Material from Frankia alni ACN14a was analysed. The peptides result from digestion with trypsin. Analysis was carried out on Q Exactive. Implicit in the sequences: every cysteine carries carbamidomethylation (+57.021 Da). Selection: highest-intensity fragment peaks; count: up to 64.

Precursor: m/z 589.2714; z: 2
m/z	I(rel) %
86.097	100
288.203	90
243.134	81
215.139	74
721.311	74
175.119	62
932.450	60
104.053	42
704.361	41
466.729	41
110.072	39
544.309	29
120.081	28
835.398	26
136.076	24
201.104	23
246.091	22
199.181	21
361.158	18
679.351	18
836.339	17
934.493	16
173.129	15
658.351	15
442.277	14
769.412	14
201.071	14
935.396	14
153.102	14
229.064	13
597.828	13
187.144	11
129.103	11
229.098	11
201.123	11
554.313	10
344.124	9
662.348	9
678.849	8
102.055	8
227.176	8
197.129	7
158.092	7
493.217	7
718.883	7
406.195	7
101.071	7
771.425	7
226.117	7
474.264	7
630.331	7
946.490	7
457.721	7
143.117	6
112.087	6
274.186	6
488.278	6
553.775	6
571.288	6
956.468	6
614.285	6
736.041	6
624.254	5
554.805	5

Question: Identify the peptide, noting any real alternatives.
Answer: LEVDPMSCAR
Match probability: 99%
Other candidates: none

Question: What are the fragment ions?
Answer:
- 86.097: imm L/I
- 102.055: imm E
- 104.053: imm M
- 112.087: imm R-NH3
- 158.092: y1-NH3+
- 175.119: y1+
- 215.139: a2+
- 243.134: b2+
- 344.124: int DPM
- 361.158: y6++
- 493.217: y4+
- 624.254: y5+
- 721.311: y6+
- 836.339: y7+
- 935.396: y8+

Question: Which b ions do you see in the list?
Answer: b2.

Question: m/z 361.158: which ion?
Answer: Assignment for m/z 361.158: y6++, i.e. the last 6 residues (PMSCAR), charge 2+.

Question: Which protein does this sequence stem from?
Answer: Proteasome accessory factor PafA2 (FRAAL2870, Q0RLU0), residues 340 to 349.